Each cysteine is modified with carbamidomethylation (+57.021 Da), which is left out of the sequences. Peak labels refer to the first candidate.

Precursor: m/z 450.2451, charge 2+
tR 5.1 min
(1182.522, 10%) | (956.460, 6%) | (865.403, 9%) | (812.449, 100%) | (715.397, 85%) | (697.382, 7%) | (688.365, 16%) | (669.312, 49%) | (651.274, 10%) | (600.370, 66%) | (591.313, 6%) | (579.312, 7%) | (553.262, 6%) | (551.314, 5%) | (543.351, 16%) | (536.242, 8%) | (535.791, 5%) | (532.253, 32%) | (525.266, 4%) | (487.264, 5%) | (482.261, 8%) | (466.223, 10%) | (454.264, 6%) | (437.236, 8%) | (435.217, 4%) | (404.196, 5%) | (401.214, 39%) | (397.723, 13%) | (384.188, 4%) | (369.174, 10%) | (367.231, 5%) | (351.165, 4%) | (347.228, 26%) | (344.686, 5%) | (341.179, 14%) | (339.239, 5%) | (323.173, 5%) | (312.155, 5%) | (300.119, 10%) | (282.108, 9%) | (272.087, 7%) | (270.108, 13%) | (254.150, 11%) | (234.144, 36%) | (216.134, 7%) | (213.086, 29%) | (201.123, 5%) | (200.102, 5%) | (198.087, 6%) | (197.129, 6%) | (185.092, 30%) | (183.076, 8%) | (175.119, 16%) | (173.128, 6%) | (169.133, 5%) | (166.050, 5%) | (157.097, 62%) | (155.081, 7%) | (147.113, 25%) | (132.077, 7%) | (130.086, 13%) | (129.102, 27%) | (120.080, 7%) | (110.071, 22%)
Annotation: 147.11 y1; 234.14 y2; 347.23 y3; 543.35 y5; 600.37 y6; 715.40 y7; 812.45 y8; 185.09 b2; 300.12 b3; 553.26 b6; 129.10 y1-H2O; 130.09 y1-NH3; 216.13 y2-H2O; 697.38 y7-H2O; 397.72 y8-H2O²⁺; 282.11 b3-H2O; 157.10 a2; 525.27 a6; 155.08 int. GP; 169.13 int. PV-CO; 173.13 int. LS-CO; 197.13 int. PV; 201.12 int. LS; 213.09 int. PD; 254.15 int. GPV; 270.11 int. PDG; 367.23 int. GPVL; 369.17 int. DGPV; 579.31 int. PDGPVL
Call: SPDGPVLSK
Confidence: 0.99
Alternatives: -
Modified residues: none; Matched intensity: 64%; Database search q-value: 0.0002; Stretches of unproven order: P5-V6

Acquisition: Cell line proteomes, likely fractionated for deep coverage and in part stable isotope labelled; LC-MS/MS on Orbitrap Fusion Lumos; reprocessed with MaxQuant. Enzyme: trypsin. The measurements were made on Orbitrap Fusion Lumos.